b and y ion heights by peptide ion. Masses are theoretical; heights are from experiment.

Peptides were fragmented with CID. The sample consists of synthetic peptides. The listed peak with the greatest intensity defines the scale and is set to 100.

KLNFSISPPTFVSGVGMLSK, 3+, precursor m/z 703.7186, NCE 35
234.145	8	y2
242.186	2	b2
252.152	1	b4 2+
268.149	1	y5 2+
346.194	1	y7 2+
347.229	10	y3
352.211	2	b6 2+
356.229	3	b3
439.244	4	y9 2+
444.253	9	b8 2+
478.269	27	y4
492.779	7	b9 2+
503.298	12	b4
512.778	12	y10 2+
535.291	45	y5
543.303	16	b10 2+
563.302	3	y11 2+
590.330	20	b5
611.829	18	y12 2+
616.837	23	b11 2+
634.359	21	y6
660.355	100	y13 2+
666.372	92	b12 2+
691.381	90	y7
703.414	1	b6
703.871	1	y14 2+
738.398	36	b14 2+
760.413	14	y15 2+
778.413	94	y8
787.932	38	b15 2+
790.446	68	b7
803.929	31	y16 2+
816.443	32	b16 2+
877.463	31	y17 2+
877.481	31	y9
881.963	7	b17 2+
887.499	10	b8
934.485	11	y18 2+
938.505	22	b18 2+
982.021	15	b19 2+
984.551	4	b9
991.027	22	y19 2+
1024.550	11	y10
1085.599	8	b10
1125.597	5	y11
1222.650	5	y12
1232.667	5	b11
1319.703	1	y13
1331.736	1	b12
1406.735	1	y14
1475.789	1	b14

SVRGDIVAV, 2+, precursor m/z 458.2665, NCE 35
187.108	1	b2
189.123	28	y2
258.132	1	b5 2+
288.192	4	y3
343.209	2	b3
364.208	7	b7 2+
365.216	1	y7 2+
399.727	100	b8 2+
401.276	1	y4
515.257	1	b5
516.303	1	y5
573.324	1	y6
628.341	9	b6
727.410	66	b7
729.425	1	y7
798.447	38	b8

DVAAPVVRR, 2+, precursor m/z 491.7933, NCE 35
175.119	7	y1
215.103	7	b2
265.182	1	y4 2+
286.140	11	b3
313.708	16	y5 2+
331.220	1	y2
349.227	8	y6 2+
357.177	3	b4
384.746	9	y7 2+
404.737	3	b8 2+
430.288	2	y3
434.280	100	y8 2+
454.230	1	b5
529.357	1	y4
553.298	1	b6
626.410	13	y5
652.366	1	b7
697.447	2	y6
768.484	2	y7
808.468	5	b8
867.552	1	y8